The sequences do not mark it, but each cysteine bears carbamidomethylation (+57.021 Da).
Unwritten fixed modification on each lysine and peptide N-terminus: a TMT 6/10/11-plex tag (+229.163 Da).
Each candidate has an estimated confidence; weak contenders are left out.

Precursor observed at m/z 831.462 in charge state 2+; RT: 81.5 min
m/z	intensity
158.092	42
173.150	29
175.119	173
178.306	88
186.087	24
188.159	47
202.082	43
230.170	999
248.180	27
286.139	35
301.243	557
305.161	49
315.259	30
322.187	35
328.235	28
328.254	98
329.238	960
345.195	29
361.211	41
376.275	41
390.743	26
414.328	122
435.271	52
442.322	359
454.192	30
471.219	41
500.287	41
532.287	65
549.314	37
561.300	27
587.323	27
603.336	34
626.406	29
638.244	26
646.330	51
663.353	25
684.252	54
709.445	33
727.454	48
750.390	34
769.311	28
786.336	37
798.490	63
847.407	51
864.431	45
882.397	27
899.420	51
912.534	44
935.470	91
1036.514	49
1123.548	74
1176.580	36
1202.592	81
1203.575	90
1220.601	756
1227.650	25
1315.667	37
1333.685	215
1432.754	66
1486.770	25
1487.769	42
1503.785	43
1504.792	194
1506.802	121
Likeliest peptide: VIPSTANSNNLFR
Confidence: 99%
Modified residues: only the fixed ones | Intensity explained: 80% | From protein: Cadherin-related family member 2 (Cdhr2, E9Q7P9) | Species: Mus musculus | Neutral mass: 1660.909 Da | Order not fixed by the main ion series: none
Annotation: y1-NH3 at 158.092, y1 at 175.119, AN internal at 186.087, NS internal at 202.082, tag ion at 230.170, PST internal at 286.139, a1 at 301.243, y2-NH3 at 305.161, y2 at 322.187, b1 at 329.238, a2 at 414.328, y3 at 435.271, b2 at 442.322, PSTAN internal at 471.219, y4-NH3 at 532.287, y4 at 549.314, b4 at 626.406, y5-NH3 at 646.330, y5 at 663.353, b5-H2O at 709.445, b5 at 727.454, y6 at 750.390, b6 at 798.490, y7-NH3 at 847.407, y7 at 864.431, b7 at 912.534, y8 at 935.470, y9 at 1036.514, y10 at 1123.548, y11-H2O at 1202.592, y11-NH3 at 1203.575, y11 at 1220.601, b10 at 1227.650, y12-H2O at 1315.667, y12 at 1333.685

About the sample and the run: The sample comes from Mus musculus. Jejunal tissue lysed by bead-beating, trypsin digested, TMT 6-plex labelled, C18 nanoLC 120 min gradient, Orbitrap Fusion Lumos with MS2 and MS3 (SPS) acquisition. Recorded for this sample: material: jejunal tissue. The sample was digested using trypsin. The measurements used Orbitrap Fusion Lumos as the mass spectrometer and HCD for fragmentation.